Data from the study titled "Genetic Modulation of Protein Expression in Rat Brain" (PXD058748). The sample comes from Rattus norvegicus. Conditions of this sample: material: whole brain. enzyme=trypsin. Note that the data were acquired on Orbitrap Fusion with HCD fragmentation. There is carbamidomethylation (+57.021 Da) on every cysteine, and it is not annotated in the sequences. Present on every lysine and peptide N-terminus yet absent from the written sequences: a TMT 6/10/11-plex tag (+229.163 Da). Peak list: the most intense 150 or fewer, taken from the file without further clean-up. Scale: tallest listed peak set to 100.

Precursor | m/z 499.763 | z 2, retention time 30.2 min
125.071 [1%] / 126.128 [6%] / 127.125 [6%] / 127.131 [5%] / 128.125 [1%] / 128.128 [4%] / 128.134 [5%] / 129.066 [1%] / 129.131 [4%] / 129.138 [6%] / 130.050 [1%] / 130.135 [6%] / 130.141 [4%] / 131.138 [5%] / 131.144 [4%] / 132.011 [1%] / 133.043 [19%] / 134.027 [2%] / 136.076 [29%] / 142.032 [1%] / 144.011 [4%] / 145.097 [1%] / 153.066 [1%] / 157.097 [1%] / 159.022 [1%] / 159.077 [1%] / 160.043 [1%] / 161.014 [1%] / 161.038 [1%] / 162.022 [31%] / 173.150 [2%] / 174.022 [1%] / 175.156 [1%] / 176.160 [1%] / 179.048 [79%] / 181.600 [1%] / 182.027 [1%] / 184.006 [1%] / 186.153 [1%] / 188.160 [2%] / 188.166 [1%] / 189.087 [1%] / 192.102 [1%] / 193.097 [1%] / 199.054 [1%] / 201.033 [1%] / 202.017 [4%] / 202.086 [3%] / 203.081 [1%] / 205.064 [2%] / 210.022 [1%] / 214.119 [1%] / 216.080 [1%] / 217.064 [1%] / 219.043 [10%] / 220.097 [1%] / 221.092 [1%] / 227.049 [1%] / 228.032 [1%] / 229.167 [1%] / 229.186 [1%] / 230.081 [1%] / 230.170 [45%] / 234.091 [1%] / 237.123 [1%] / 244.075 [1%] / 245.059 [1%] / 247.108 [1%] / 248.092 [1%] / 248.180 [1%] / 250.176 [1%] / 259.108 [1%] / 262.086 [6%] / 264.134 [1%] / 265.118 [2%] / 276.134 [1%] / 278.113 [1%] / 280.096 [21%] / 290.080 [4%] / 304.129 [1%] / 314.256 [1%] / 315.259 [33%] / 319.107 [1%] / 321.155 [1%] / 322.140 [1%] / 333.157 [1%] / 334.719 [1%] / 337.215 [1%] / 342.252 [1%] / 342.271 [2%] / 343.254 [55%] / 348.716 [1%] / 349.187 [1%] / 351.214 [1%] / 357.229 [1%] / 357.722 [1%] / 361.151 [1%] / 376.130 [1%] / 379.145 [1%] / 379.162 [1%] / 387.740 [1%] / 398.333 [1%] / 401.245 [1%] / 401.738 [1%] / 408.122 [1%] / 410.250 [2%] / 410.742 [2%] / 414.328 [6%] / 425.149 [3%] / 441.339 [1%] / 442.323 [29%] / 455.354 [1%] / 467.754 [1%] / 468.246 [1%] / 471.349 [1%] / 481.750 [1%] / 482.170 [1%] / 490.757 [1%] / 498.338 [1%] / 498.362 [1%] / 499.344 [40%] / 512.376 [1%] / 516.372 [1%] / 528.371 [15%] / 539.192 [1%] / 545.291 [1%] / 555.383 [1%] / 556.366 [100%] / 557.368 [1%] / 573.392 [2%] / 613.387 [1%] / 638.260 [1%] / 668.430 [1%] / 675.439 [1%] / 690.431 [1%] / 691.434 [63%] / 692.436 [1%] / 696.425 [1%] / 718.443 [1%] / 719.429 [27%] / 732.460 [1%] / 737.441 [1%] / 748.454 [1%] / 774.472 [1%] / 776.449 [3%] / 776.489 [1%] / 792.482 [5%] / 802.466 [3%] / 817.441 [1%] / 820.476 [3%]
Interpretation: YINVGM[+15.9949]G
Estimated confidence: highly likely, 90%
Not ruled out: -
Elemental formula: C41[13C]4H72N9[15N]O13S; Monoisotopic mass: 997.5106 Da; Explained intensity: 33%; Bonds covered: 3 of 6; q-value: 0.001; Species: Rattus norvegicus; Precursor neutral mass: 997.511 Da; Order not shown by the fragments: Y1-N3, M6-G7
Assigned peaks:
reporter 126.128
reporter 127.125
reporter 127.131
reporter 128.125
reporter 128.128
reporter 128.134
reporter 129.131
reporter 129.138
reporter 130.135
reporter 130.141
reporter 131.138
reporter 131.144
imm Y 136.076
y2-64 159.077
y2-18 205.064
cleaved tag 230.170
y3-18 262.086
y3 280.096
y4 379.162
precursor-18(2+) 490.757
a4 691.434
a4 isotope 692.436
b4 719.429
a5 748.454
b5 776.449